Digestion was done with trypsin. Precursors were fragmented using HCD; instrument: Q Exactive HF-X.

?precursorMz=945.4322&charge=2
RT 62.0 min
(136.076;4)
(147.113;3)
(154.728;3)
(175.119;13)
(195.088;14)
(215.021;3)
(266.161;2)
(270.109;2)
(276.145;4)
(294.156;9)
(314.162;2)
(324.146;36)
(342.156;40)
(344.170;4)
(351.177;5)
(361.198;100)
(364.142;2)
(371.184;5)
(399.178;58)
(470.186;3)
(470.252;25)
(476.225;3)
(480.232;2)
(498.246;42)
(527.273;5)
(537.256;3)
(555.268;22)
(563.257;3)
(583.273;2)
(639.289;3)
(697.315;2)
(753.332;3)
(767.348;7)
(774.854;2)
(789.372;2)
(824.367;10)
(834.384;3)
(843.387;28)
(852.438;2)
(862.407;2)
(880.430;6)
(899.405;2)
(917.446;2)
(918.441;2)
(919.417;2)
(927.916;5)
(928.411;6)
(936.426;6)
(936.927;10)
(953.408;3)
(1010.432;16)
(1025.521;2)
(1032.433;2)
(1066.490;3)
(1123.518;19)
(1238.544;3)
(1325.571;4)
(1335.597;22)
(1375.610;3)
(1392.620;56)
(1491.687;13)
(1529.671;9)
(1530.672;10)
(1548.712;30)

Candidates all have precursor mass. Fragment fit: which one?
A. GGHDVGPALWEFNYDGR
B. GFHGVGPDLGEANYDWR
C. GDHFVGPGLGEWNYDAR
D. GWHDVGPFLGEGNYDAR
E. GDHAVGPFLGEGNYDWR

Answer: B
Matched b and y ions stand at 1 for A, 24 for B, 10 for C, 4 for D and 6 for E.

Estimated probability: 99%
Matched peaks: 136.076 Imm-Y, 175.119 y1, 195.088 internal-HG, 270.109 internal-GPD, 294.156 internal-HGV, 314.162 a3, 324.146 b3-H2O, 342.156 b3, 344.170 y2-NH3, 351.177 internal-HGVG, 361.198 y2, 371.184 a4, 399.178 b4, 470.252 a5, 476.225 y3, 480.232 b5-H2O, 498.246 b5, 527.273 a6, 537.256 b6-H2O, 555.268 b6, 583.273 internal-PDLGEA, 639.289 y4, 753.332 y5, 767.348 b8, 774.854 y14^2, 824.367 y6, 834.384 y15-H2O^2, 843.387 y15^2, 852.438 a9, 880.430 b9, 936.426 precursor-H2O^2, 936.927 precursor-NH3^2, 953.408 y7, 1010.432 y8, 1066.490 b11, 1123.518 y9, 1238.544 y10, 1335.597 y11, 1392.620 y12, 1491.687 y13, 1529.671 b15, 1530.672 b15 M+1, 1548.712 y14